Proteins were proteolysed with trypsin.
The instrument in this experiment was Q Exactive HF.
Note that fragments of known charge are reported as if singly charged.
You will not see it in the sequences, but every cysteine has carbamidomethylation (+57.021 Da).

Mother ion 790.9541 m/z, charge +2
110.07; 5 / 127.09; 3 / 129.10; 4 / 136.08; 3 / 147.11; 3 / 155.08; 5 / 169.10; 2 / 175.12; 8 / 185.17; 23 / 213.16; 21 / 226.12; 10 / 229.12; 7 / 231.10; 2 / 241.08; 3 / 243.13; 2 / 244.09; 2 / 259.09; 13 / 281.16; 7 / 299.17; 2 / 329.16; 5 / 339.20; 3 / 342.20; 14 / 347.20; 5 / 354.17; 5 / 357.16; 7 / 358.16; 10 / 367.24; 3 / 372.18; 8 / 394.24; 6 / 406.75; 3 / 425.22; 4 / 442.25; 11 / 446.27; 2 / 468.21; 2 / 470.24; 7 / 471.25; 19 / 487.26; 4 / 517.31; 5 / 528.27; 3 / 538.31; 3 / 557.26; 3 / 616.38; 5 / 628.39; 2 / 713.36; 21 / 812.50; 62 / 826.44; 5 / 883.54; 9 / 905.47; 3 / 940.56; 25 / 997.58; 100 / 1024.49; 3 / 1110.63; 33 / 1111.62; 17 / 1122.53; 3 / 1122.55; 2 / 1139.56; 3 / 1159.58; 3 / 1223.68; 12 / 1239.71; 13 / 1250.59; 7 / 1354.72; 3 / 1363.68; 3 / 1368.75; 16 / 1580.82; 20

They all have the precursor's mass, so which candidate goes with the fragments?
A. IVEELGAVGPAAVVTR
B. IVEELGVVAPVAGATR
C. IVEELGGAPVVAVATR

The answer is C, IVEELGGAPVVAVATR.

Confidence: 99%
Matched peaks: 169.10 -> int(AP) | 175.12 -> y_1 | 185.17 -> a_2 | 213.16 -> b_2 | 226.12 -> int(GAP) | 229.12 -> int(VE) | 231.10 -> int(EE-CO) | 241.08 -> int(EE-H2O) | 243.13 -> int(EL) | 259.09 -> int(EE) | 299.17 -> int(LGGA) | 342.20 -> b_3 | 347.20 -> y_3 | 354.17 -> int(EEL-H2O) | 358.16 -> int(VEE) | 367.24 -> int(APVV) | 372.18 -> int(EEL) | 406.75 -> y_8^2 | 446.27 -> y_4 | 471.25 -> b_4 | 517.31 -> y_5 | 616.38 -> y_6 | 812.50 -> y_8 | 883.54 -> y_9 | 940.56 -> y_10 | 997.58 -> y_11 | 1239.71 -> y_13 | 1368.75 -> y_14